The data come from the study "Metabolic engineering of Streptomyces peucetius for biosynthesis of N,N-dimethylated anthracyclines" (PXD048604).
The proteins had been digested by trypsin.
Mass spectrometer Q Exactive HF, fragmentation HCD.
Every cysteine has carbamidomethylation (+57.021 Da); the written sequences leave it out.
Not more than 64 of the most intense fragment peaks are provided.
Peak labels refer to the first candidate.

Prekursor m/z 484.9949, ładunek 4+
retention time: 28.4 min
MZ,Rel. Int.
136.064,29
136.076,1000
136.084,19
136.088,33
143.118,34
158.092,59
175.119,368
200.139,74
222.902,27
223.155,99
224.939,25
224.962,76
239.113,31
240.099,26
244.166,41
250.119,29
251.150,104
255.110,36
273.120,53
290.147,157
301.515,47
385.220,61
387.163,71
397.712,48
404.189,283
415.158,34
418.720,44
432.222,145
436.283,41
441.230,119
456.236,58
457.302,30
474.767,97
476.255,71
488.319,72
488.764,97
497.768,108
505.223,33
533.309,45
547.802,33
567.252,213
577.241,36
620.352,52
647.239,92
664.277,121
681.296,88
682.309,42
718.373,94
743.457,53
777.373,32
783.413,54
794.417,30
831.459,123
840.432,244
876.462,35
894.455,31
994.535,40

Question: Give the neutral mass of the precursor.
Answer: Taking the proton mass 1.00728 off the m/z and then multiplying by 4 gives 1935.950 Da.

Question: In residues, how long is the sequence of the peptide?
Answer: Residue count: 16.

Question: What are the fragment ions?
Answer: imm. Y 136.076, y1 175.119, y3 404.189, y4 567.252, y2 290.147, b8-H2O^2+ 432.222, y5-NH3 664.277, b8^2+ 441.230, b9^2+ 497.768, b9-H2O^2+ 488.764, y5 681.296, b2 200.139, y3-NH3 387.163, y1-NH3 158.092, y2-NH3 273.120, b7^2+ 397.712, b9 994.535, int TH 239.113, b7 794.417

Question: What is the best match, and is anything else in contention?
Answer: AKEQVTHSLVYNYNDR (0.99)

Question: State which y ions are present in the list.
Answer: y1, y2, y3, y4 and y5.

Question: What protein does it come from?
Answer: Large ribosomal subunit protein bL20 (rplT, A0ABY6I2H7), residues 35 to 50.

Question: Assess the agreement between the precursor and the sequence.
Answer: The mass error is +3.4 ppm, as the calculated m/z is 484.9932.